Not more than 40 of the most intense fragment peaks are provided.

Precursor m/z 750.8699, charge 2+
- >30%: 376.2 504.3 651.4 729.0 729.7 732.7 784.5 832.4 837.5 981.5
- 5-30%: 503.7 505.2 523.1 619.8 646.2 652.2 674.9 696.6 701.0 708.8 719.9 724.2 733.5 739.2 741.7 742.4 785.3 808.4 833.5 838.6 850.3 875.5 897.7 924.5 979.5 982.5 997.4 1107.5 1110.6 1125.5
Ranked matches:
  FDGAEGSWFQK(+229.16)	near certain
Chemical formula: C67[13C]4H98N15[15N]O20
Explained intensity: 62%
Bond coverage: 8 of 10
Protein: Rho guanine nucleotide exchange factor 1 (ARHGEF1, Q92888)
Observed mass: 1499.725 Da
Order taken from the database: F1-D2, G3-A4
Fragment matches: 376.2 y1+, 504.3 y2+, 505.2 y2+ iso1, 619.8 y9++, 646.2 b7-H2O+, 651.4 y3+, 652.2 y3+ iso1, 741.7 p-H2O++, 832.4 b8-H2O+, 833.5 b8-H2O+ iso1, 837.5 y4+, 838.6 y4+ iso1, 850.3 b8+, 924.5 y5+, 979.5 b9-H2O+, 981.5 y6+, 982.5 y6+ iso1, 997.4 b9+, 1107.5 b10-H2O+, 1110.6 y7+, 1125.5 b10+

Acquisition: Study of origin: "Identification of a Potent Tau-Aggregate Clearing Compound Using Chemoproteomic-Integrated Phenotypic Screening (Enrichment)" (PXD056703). The sample under study is from Homo sapiens. The sample: strain: SH-SY5Y; material: cell lysate; extract: streptavidin enrichment of probe-labelled proteins. Cleaved with trypsin. Instrument = Orbitrap Fusion Lumos; fragmentation = CID. Fragments were measured at unit resolution, so match them within 0.5 m/z.